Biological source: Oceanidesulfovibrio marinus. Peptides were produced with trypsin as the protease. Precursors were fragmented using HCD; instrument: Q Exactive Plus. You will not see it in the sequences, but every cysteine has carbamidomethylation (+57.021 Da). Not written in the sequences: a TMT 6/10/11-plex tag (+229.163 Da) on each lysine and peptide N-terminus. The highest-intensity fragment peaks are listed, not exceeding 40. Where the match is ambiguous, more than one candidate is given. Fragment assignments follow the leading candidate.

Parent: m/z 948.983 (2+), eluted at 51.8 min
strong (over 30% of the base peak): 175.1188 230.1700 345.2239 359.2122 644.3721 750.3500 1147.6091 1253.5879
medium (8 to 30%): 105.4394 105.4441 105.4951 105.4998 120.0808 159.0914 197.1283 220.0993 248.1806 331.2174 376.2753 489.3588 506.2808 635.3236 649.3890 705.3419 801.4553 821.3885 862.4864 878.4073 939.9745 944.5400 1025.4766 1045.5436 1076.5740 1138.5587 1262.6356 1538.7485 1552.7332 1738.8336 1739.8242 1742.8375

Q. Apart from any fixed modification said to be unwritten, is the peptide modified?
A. No modifications to list.

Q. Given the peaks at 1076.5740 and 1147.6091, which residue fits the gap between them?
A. The match is alanine (A): gap 71.0351, residue mass 71.0371.

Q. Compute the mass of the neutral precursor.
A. Neutral mass: 1895.951 Da; formula: (m/z − 1.00728) × 2.

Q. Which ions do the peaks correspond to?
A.
175.12 y1 +R
345.22 y3 +VA
644.37 y6 +LAD
1076.57 y10
1147.61 y11 +A
1262.64 y12 +D
1538.75 y14 +FE
359.21 b1 +E
506.28 b2 +F
635.32 b3 +E
750.35 b4 +D
821.39 b5 +A
878.41 b6 +G
1025.48 b7 +F
1138.56 b8 +I
1253.59 b9 +D
1552.73 b12 +LAD
331.22 a1
939.97 precursor-H2O++
120.08 imm. F
230.17 tag ion

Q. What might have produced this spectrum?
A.
1) EFEDAGFIDLADVAR | confident

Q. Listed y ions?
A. y1, y3, y6, y10, y11, y12 and y14.

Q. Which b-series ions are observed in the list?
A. b1, b2, b3, b4, b5, b6, b7, b8, b9 and b12.

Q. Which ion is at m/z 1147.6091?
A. Peak m/z 1147.6091 -> y11: the last 11 residues (AGFIDLADVAR), charge 1+.

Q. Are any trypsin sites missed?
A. No.